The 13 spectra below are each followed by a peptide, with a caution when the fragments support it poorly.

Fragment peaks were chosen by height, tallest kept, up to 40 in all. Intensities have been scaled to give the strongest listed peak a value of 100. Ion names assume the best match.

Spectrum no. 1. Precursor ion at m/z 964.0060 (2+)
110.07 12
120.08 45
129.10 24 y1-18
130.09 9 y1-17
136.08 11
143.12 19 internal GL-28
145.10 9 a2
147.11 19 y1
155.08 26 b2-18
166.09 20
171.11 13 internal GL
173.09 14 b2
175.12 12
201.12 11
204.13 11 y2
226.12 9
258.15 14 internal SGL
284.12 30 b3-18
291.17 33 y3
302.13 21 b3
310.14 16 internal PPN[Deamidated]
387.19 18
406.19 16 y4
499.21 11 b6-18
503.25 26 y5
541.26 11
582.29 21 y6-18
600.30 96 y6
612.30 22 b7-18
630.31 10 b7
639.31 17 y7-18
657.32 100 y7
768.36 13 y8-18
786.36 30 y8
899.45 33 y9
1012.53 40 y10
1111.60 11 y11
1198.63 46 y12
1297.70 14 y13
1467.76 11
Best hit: ATEASGLVSVLLEGPPN[Deamidated]SGK
Certainty: high
Also possible: none
Mass error: +1.5 ppm; Backbone bonds with an ion: 15 of 19

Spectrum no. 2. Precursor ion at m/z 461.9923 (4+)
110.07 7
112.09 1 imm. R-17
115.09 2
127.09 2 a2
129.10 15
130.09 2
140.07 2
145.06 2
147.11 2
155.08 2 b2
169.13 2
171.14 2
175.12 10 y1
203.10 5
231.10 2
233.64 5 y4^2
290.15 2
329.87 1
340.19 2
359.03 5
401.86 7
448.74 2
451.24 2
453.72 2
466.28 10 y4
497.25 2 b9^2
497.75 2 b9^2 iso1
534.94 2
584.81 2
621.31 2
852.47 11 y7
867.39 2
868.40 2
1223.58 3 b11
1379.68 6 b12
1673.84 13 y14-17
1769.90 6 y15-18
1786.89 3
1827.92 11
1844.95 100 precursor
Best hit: GPARPNERN[Deamidated]TERPPPR
Certainty: low
Also possible: GPARPN[Deamidated]ERNTERPPPR, very low

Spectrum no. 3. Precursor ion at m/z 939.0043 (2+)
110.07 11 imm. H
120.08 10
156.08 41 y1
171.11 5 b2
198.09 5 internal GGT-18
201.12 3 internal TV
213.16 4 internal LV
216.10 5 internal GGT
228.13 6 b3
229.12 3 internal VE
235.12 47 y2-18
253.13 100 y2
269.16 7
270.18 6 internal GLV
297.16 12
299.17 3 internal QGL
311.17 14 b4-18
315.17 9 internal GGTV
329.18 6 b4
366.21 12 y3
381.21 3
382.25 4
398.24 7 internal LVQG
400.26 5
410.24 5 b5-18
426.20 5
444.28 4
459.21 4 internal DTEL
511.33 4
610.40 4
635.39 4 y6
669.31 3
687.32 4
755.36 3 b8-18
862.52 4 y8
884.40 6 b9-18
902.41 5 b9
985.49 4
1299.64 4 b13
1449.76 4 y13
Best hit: IGGTVEDTELVQGLVIPH
Certainty: high
Also possible: none
Mass error: -0.1 ppm; Backbone bonds with an ion: 11 of 17

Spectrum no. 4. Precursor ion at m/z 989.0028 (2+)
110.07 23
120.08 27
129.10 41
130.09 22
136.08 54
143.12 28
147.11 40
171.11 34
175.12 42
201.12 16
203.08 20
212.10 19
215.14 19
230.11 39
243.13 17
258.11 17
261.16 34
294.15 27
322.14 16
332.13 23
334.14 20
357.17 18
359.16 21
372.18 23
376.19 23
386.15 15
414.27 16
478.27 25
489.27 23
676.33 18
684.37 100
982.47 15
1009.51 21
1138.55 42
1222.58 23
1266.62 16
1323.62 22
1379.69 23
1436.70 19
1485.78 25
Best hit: none found

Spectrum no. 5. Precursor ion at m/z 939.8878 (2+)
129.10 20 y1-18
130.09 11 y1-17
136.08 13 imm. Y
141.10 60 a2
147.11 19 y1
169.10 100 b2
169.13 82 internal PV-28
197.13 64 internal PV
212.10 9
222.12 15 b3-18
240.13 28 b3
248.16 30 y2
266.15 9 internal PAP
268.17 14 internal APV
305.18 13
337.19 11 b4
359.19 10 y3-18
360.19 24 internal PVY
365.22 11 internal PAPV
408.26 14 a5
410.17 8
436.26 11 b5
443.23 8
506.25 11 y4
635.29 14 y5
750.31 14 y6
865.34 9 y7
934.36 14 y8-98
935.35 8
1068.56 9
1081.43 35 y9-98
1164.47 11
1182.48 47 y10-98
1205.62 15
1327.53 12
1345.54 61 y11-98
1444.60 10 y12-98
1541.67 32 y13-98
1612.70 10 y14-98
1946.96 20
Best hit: APAPVYTFS[Phospho]DDEEETK
Certainty: fairly high
Also possible: none
Mass error: +0.1 ppm; Backbone bonds with an ion: 10 of 15

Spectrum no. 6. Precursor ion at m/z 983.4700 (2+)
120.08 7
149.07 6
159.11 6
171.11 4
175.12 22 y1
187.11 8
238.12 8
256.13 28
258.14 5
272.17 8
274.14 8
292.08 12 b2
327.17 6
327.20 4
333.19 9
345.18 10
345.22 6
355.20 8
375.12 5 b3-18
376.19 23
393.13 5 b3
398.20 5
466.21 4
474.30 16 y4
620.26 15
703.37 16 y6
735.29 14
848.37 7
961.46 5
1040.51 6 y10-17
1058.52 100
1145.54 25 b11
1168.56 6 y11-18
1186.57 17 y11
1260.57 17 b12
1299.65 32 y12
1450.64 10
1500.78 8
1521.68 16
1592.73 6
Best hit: MC[Carbamidomethyl]TASILEPAADNDTVVR at M+3
Certainty: fairly high
Also possible: none
Backbone bonds with an ion: 8 of 17

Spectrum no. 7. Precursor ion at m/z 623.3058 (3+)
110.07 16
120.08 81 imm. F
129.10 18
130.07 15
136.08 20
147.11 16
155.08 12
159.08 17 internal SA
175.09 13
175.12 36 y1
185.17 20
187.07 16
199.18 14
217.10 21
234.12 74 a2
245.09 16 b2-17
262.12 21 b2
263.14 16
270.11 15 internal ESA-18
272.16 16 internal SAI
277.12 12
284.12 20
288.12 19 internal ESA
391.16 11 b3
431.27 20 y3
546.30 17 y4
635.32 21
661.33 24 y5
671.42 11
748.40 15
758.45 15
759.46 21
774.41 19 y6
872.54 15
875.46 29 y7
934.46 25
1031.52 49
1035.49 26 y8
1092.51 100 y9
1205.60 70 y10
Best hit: NFESAILGC[Carbamidomethyl]TLDDQKR at M+1
Certainty: high
Also possible: none
Backbone bonds with an ion: 11 of 15

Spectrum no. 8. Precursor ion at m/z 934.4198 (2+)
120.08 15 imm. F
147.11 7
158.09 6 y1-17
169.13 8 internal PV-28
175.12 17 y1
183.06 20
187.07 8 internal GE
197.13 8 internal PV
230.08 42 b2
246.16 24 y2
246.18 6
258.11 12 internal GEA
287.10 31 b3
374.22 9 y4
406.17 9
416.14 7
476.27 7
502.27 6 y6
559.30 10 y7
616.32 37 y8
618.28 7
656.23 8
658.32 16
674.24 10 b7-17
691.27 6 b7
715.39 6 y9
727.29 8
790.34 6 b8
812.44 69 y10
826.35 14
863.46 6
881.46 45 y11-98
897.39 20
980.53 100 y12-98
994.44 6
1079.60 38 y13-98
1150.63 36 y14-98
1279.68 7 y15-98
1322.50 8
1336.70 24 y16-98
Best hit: NDGFGEAVVS[Phospho]PVGGGAGAAR
Certainty: high
Also possible: none
Mass error: -0.6 ppm; Backbone bonds with an ion: 12 of 19

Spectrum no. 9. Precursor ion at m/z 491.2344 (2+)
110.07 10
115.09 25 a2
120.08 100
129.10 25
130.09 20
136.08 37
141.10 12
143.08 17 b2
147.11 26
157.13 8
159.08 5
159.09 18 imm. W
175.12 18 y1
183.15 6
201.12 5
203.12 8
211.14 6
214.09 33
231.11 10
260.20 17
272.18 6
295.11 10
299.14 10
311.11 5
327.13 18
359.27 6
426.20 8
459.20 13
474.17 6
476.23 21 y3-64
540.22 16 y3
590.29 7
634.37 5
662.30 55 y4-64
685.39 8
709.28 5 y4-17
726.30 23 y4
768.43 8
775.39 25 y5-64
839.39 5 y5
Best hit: AALWW[Dioxidation]M[Oxidation]R
Certainty: fairly high
Also possible: none
Mass error: +0.4 ppm; Backbone bonds with an ion: 4 of 6

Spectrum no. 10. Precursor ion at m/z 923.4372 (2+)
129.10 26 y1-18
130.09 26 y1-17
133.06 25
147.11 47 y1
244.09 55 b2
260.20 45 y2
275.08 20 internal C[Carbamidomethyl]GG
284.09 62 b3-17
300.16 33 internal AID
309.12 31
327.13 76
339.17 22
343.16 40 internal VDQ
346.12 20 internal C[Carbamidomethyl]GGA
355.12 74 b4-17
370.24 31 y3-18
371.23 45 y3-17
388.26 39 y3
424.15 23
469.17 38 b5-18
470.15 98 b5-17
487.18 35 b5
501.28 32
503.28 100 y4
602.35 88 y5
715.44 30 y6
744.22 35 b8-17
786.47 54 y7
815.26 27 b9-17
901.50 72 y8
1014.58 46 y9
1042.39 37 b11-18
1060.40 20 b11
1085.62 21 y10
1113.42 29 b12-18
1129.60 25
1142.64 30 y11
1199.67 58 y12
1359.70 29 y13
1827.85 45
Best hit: QN[Deamidated]GADC[Carbamidomethyl]GGAIDAIVDQIK
Certainty: high
Also possible: none
Mass error: +1.3 ppm; Backbone bonds with an ion: 14 of 17

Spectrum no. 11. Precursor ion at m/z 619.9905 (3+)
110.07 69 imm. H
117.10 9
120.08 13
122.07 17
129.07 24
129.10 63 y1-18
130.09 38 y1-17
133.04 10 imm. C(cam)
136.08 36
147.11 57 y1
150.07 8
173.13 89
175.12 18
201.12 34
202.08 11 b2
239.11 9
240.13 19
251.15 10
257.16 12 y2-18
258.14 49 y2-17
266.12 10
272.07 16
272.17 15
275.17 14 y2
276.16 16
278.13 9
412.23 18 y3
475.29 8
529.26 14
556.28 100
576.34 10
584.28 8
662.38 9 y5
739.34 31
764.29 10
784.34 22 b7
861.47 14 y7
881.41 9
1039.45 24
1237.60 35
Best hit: NSLHTAC[Carbamidomethyl]IVAQHIHQK at M+1
Certainty: fairly high
Also possible: none
Backbone bonds with an ion: 7 of 15

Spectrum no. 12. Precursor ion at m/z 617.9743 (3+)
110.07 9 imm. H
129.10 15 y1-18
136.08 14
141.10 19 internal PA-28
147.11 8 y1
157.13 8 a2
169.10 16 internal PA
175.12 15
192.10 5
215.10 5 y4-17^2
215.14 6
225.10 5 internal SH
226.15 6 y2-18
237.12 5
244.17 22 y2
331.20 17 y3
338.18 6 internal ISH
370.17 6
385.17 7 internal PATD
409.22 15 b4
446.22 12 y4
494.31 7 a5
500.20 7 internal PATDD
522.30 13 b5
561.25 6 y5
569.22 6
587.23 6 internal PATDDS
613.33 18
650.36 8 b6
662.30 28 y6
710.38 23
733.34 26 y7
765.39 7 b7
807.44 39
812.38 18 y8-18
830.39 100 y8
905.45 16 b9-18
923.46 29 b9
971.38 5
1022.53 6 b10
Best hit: AISHLQDTGVPATDDSPK
Certainty: high
Also possible: none
Mass error: +0.0 ppm; Backbone bonds with an ion: 13 of 17

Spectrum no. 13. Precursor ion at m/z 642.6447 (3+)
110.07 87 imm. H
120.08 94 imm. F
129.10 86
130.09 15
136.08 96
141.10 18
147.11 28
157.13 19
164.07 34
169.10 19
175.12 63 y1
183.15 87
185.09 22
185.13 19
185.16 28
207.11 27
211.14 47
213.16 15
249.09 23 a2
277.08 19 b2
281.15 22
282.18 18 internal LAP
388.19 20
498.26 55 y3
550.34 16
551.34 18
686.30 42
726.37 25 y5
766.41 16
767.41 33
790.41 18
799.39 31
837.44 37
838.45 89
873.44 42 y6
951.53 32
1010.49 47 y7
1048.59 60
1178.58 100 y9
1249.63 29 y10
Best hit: M[Oxidation]EEGVLAPAHFLDHWR at M+2
Certainty: high
Also possible: none
Backbone bonds with an ion: 8 of 15

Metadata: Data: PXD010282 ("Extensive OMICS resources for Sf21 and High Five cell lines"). The study's record names Spodoptera frugiperda and Trichoplusia ni. The digest was prepared with trypsin. The peak lists were processed by MaxQuant, which moves fragments of known charge to their 1+ m/z.